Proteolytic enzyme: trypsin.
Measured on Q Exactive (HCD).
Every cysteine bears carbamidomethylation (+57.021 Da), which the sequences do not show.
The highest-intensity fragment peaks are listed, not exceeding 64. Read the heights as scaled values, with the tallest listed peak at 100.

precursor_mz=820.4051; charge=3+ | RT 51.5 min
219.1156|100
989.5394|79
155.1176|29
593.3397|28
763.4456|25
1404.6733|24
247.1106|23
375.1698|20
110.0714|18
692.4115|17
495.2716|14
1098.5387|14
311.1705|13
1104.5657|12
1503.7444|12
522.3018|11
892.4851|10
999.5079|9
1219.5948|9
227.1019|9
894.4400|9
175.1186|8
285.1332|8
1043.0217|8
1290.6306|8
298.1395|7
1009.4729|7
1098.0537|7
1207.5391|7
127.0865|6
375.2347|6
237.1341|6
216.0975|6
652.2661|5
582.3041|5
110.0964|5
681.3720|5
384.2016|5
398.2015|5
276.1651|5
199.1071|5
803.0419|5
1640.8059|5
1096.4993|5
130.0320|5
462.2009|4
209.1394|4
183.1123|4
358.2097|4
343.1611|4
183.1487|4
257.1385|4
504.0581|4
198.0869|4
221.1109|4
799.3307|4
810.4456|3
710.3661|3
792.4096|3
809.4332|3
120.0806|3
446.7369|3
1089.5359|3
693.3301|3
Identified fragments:
175.1186 y1
276.1651 y2
375.2347 y3
522.3018 y4
593.3397 y5
692.4115 y6
763.4456 y7
892.4851 y8
989.5394 y9
495.2716 y9++
1104.5657 y10
1219.5948 y11
1290.6306 y12
1404.6733 y13
1503.7444 y14
1640.8059 y15
894.4400 y16++
999.5079 y18++
1043.0217 y19++
247.1106 b2
375.1698 b3
462.2009 b4
358.2097 y3-NH3
1098.0537 y20-H2O++
1098.5387 y20-NH3++
183.1123 b2-CH4SO
311.1705 b3-CH4SO
398.2015 b4-CH4SO
219.1156 a2
198.0869 QS-H2O internal
199.1071 PE-CO internal
209.1394 HV-CO internal
216.0975 QS internal
227.1019 PE internal
237.1341 HV internal
257.1385 FH-CO internal
285.1332 FH internal
298.1395 PEA internal
384.2016 FHV internal
110.0714 imm. H
120.0806 imm. F
Best hit: M[Oxidation]VQSPIFHVNADDPEAVAFVTR
Confidence: very strong
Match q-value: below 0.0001 | Observed mass: 2458.193 Da | Order not shown by the fragments: M1-V2, P5-I6